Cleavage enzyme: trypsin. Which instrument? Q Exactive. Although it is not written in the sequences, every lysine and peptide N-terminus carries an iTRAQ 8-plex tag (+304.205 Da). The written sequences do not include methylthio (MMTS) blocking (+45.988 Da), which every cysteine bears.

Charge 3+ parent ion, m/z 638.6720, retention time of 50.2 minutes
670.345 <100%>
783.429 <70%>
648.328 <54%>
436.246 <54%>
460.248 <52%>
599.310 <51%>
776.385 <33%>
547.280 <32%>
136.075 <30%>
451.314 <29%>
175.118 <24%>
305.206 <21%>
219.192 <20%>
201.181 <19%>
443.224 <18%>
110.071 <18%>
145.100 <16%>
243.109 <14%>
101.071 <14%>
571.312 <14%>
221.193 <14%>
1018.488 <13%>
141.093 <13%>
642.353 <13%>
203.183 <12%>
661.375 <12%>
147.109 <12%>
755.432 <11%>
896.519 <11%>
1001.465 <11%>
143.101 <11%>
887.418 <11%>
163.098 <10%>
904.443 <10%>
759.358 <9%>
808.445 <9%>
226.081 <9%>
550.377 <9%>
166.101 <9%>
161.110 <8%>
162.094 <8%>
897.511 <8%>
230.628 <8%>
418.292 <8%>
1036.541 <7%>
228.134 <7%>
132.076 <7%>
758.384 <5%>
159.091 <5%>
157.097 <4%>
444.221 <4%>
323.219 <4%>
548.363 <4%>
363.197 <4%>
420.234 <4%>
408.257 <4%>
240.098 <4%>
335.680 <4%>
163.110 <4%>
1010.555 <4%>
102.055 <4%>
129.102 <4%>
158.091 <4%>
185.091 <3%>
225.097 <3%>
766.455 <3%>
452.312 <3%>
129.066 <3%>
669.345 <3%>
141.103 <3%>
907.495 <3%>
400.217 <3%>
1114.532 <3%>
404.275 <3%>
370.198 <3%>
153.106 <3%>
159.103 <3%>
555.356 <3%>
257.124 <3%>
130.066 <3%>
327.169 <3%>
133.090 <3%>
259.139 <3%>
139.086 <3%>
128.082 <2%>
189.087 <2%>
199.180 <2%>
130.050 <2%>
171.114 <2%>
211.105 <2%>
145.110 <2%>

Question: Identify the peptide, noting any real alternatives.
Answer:
- MYALLNQQTSPSTR [99%]

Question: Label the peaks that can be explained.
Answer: 670.345: b(3); 783.429: b(4); 648.328: y(6); 436.246: b(1); 460.248: y(4); 599.310: b(2); 776.385: y(7); 547.280: y(5); 136.075: immonium Y; 175.118: y(1); 443.224: y(4)-NH3; 243.109: internal-NQ; 101.071: immonium Q; 571.312: a(2); 1018.488: y(9); 642.353: a(3); 896.519: b(5); 1001.465: y(9)-NH3; 887.418: y(8)-NH3; 904.443: y(8); 759.358: y(7)-NH3; 230.628: y(4)++; 228.134: internal-LN; 758.384: y(7)-H2O; 157.097: internal-SP-CO; 363.197: y(3); 408.257: a(1); 1010.555: b(6); 158.091: y(1)-NH3; 185.091: internal-SP; 1114.532: y(10)-NH3; 257.124: internal-QQ; 259.139: y(2)-NH3; 189.087: internal-TS

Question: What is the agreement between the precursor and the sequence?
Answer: Error in ppm: -2.2 (calculated m/z 638.6734).

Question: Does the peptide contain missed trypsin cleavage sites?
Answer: The peptide contains none.

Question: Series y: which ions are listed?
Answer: y1, y3, y4, y5, y6, y7, y8 and y9.